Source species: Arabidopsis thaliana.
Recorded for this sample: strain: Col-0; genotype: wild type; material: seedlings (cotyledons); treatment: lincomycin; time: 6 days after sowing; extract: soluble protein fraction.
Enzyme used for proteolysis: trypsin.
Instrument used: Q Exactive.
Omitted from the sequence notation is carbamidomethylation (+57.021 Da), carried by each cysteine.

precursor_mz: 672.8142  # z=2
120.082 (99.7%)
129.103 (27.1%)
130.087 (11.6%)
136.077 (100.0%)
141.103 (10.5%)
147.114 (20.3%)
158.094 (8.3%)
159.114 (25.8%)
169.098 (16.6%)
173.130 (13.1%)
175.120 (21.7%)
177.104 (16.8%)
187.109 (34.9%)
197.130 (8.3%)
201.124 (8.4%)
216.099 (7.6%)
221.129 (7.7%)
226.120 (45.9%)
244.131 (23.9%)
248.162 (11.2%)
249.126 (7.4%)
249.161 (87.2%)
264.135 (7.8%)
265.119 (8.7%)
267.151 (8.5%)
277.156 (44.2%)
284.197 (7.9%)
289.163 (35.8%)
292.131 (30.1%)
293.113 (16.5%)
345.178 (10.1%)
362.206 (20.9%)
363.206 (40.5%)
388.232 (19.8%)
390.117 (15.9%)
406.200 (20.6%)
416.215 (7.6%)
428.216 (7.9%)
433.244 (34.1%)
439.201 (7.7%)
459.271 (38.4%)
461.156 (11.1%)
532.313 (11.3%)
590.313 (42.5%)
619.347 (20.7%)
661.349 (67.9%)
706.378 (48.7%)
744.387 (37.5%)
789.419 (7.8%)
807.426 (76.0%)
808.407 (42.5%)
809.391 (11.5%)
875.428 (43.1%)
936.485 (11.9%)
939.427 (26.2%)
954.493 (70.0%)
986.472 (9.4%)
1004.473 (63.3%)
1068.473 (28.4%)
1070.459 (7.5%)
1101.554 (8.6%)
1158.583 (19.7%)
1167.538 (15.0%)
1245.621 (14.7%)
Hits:
1. IYEMM[Oxidation]AMAVGGR (60%)
2. IYEM[Oxidation]MAMAVGGR (35%)
The doubt is over which residue is modified.
Marked peaks for the first candidate:
120.082 (99.7%) (n/a)
129.103 (27.1%) (n/a)
130.087 (11.6%) (n/a)
136.077 (100.0%) (imm Y)
141.103 (10.5%) (n/a)
147.114 (20.3%) (n/a)
158.094 (8.3%) (y1-NH3)
159.114 (25.8%) (n/a)
169.098 (16.6%) (n/a)
173.130 (13.1%) (n/a)
175.120 (21.7%) (y1)
177.104 (16.8%) (n/a)
187.109 (34.9%) (n/a)
197.130 (8.3%) (n/a)
201.124 (8.4%) (n/a)
216.099 (7.6%) (n/a)
221.129 (7.7%) (n/a)
226.120 (45.9%) (n/a)
244.131 (23.9%) (n/a)
248.162 (11.2%) (n/a)
249.126 (7.4%) (n/a)
249.161 (87.2%) (a2)
264.135 (7.8%) (n/a)
265.119 (8.7%) (n/a)
267.151 (8.5%) (n/a)
277.156 (44.2%) (b2)
284.197 (7.9%) (n/a)
289.163 (35.8%) (y3)
292.131 (30.1%) (n/a)
293.113 (16.5%) (n/a)
345.178 (10.1%) (n/a)
362.206 (20.9%) (n/a)
363.206 (40.5%) (n/a)
388.232 (19.8%) (y4)
390.117 (15.9%) (n/a)
406.200 (20.6%) (b3)
416.215 (7.6%) (n/a)
428.216 (7.9%) (n/a)
433.244 (34.1%) (n/a)
439.201 (7.7%) (n/a)
459.271 (38.4%) (y5)
461.156 (11.1%) (n/a)
532.313 (11.3%) (n/a)
590.313 (42.5%) (y6)
619.347 (20.7%) (n/a)
661.349 (67.9%) (y7)
706.378 (48.7%) (n/a)
744.387 (37.5%) (y8-CH4SO)
789.419 (7.8%) (n/a)
807.426 (76.0%) (n/a)
808.407 (42.5%) (n/a)
809.391 (11.5%) (n/a)
875.428 (43.1%) (y9-CH4SO)
936.485 (11.9%) (n/a)
939.427 (26.2%) (y9)
954.493 (70.0%) (n/a)
986.472 (9.4%) (n/a)
1004.473 (63.3%) (y10-CH4SO)
1068.473 (28.4%) (y10)
1070.459 (7.5%) (n/a)
1101.554 (8.6%) (n/a)
1158.583 (19.7%) (n/a)
1167.538 (15.0%) (y11-CH4SO)
1245.621 (14.7%) (n/a)